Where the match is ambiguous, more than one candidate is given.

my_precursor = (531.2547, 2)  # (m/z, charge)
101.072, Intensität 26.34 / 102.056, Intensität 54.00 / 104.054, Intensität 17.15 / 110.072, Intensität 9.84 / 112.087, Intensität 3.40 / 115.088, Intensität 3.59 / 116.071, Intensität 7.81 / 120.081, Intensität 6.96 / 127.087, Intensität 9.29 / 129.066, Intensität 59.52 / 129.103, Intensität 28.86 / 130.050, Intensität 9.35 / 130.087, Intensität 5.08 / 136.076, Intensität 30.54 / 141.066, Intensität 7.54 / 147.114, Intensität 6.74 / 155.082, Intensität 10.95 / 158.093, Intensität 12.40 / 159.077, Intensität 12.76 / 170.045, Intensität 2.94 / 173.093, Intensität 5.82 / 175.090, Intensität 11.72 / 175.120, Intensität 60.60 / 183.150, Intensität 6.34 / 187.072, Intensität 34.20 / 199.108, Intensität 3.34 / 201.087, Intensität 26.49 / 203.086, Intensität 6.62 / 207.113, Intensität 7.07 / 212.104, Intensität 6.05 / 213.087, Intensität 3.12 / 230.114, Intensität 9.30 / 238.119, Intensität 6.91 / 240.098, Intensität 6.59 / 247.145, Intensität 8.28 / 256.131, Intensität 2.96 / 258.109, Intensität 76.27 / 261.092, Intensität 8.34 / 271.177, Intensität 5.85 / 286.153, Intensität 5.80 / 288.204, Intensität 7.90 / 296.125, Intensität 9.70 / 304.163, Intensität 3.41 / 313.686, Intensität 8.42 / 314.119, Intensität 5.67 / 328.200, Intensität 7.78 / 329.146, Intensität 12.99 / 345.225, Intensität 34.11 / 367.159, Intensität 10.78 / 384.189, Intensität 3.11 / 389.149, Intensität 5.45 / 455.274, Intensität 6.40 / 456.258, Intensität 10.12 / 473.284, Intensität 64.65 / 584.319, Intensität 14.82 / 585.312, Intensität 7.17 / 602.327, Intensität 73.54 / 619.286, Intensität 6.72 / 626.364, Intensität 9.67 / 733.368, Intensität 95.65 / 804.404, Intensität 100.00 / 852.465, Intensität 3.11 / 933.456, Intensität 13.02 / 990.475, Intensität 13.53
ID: AGEAMEQGLR [99%]
Modified residues: none; Precursor mass error: -2.2 ppm; Intensity explained: 78%; Backbone bonds with an ion: 9 of 9; Measured neutral mass: 1060.495 Da; Residues whose order the peaks leave open: none
Fragment ions:
ion	m/z
a2	101.072
imm. E	102.056
imm. M	104.054
imm. R-NH3	112.087
b2	129.066
y1-NH3	158.093
GE-CO internal	159.077
EA-CO internal	173.093
AM-CO internal	175.090
y1	175.120
GE internal	187.072
EA internal	201.087
AM internal	203.086
a3	230.114
b3-H2O	240.098
b3	258.109
ME internal	261.092
y2-NH3	271.177
y2	288.204
y3-NH3	328.200
b4	329.146
y3	345.225
MEQ internal	389.149
y4-H2O	455.274
y4-NH3	456.258
y4	473.284
y5-H2O	584.319
y5	602.327
y6	733.368
y7	804.404
y8	933.456
y9	990.475

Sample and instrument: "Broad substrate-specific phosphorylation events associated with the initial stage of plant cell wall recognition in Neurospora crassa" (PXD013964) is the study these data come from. Derived from Neurospora crassa. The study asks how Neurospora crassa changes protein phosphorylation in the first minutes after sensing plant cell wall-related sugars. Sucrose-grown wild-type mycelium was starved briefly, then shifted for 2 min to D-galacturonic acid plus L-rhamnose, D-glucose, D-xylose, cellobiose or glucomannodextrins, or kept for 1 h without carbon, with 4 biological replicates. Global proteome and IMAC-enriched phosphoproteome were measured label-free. Digestion enzyme: trypsin. The mass spectrometer used for acquisition was Q Exactive.